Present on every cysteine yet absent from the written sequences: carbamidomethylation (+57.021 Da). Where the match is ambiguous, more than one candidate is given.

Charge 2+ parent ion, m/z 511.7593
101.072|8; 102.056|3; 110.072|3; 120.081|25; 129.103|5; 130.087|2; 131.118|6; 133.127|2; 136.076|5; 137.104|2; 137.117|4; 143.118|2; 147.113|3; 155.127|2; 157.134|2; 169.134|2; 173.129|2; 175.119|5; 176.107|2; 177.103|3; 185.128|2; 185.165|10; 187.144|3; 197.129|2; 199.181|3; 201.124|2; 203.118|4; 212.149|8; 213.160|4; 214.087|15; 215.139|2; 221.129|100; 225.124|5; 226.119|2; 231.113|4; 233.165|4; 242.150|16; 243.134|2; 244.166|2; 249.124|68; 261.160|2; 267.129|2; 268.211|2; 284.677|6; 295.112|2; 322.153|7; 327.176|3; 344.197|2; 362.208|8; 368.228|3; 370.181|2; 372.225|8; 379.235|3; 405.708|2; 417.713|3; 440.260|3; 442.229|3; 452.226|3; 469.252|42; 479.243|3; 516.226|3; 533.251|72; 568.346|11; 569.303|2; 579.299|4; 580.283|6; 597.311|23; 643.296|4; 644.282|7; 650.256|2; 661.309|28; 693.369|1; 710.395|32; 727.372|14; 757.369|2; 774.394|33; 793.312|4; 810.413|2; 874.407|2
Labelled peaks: [(175.12, "y1 +R"), (322.15, "y2 +M(+15.99)"), (533.25, "y4 +PN"), (267.13, "y4 2+"), (661.31, "y5 +Q"), (774.39, "y6 +I"), (249.12, "b2 +TF"), (362.21, "b3 +I"), (469.25, "y4-CH4SO"), (516.23, "y4-NH3"), (597.31, "y5-CH4SO"), (644.28, "y5-NH3"), (710.40, "y6-CH4SO"), (757.37, "y6-NH3"), (231.11, "b2-H2O"), (344.20, "b3-H2O"), (221.13, "a2"), (226.12, "internal QP"), (233.17, "internal FI-CO"), (242.15, "internal IQ"), (261.16, "internal FI"), (101.07, "immonium Q"), (120.08, "immonium F")]
Candidate: TFIQPNM(+15.99)R (confidence 99%)
Molecular formula: C44H71N13O13S
Explained intensity: 70%
Cleavages seen: 5 of 7
Protein's organism: Homo sapiens
Order taken from the database: T1-F2, P5-N6

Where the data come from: This one is from Homo sapiens. Sample details: strain: SH-SY5Y; material: cells; genotype: tetracycline-inducible TrkA expression, induced; treatment: NGF, unstimulated control (SILAC mix); method: Q Exactive, triple SILAC labelling; extract: TrkA interactome pull-down; silac time points: 0, 5, 10 min. Protease for the digest: trypsin. Precursor fragmentation: HCD.